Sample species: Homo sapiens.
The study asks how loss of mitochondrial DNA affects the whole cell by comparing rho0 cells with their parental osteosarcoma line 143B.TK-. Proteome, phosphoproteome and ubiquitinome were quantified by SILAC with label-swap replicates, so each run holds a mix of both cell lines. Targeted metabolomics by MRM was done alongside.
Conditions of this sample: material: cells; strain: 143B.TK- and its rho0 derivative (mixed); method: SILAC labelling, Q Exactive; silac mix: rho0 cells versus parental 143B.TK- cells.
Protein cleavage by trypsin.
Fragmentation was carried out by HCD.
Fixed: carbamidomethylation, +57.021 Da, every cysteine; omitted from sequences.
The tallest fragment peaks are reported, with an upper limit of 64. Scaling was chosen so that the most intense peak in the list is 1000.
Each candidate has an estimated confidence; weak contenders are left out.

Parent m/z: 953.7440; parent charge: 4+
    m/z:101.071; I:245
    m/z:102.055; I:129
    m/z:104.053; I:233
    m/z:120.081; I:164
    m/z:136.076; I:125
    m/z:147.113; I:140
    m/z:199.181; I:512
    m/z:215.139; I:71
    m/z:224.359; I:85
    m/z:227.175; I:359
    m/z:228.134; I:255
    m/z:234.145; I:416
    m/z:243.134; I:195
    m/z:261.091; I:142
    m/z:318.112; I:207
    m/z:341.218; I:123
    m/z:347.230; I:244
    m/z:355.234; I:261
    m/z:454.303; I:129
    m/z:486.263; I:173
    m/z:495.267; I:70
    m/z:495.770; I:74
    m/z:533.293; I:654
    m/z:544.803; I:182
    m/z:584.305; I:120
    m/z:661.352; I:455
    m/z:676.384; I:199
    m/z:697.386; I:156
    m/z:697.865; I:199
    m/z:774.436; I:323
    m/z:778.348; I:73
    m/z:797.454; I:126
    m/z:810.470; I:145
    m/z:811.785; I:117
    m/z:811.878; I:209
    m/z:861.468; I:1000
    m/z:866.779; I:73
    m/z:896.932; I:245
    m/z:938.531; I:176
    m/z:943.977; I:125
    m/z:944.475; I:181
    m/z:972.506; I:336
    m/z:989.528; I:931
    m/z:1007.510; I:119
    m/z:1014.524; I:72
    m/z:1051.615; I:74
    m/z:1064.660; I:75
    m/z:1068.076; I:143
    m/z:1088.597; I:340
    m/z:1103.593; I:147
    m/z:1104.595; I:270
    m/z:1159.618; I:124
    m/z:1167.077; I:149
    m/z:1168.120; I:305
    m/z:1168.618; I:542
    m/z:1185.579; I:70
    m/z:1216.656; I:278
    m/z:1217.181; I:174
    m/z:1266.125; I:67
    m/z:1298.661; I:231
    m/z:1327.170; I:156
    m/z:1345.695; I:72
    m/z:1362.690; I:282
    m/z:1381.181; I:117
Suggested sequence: IIGAVDQIQLTQAQLEERQAEMEGAVQSIQGELSK as its M+1 isotope, high, 90%
Mods: none | Share of listed intensity explained: 73% | Taxon: Homo sapiens | Observed mass: 3810.947 Da (M+1 peak) | Order not fixed by the main ion series: G3-A4, D6-Q7, T11-Q12, A13-Q19, G24-A25, G31-E32
Fragment assignments: 101.071 imm Q; 102.055 imm E; 104.053 imm M; 147.113 y1; 199.181 a2; 215.139 int(LT); 227.175 b2; 228.134 int(VQ); 234.145 y2; 243.134 int(LE); 261.091 int(EM); 318.112 int(MEG); 341.218 int(IGAV); 347.230 y3; 355.234 b4; 454.303 b5; 486.263 y9-H2O 2+; 495.267 y9 2+; 495.770 y9 2+ iso1; 533.293 y5; 544.803 y10 2+; 661.352 y6; 697.386 b7; 774.436 y7; 810.470 b8; 861.468 y8; 938.531 b9; 972.506 y9-NH3; 989.528 y9; 1051.615 b10; 1068.076 b19 2+; 1088.597 y10; 1103.593 b20 2+; 1168.120 b21 2+; 1168.618 b21 2+ iso1; 1216.656 y12; 1266.125 y23 2+; 1345.695 y13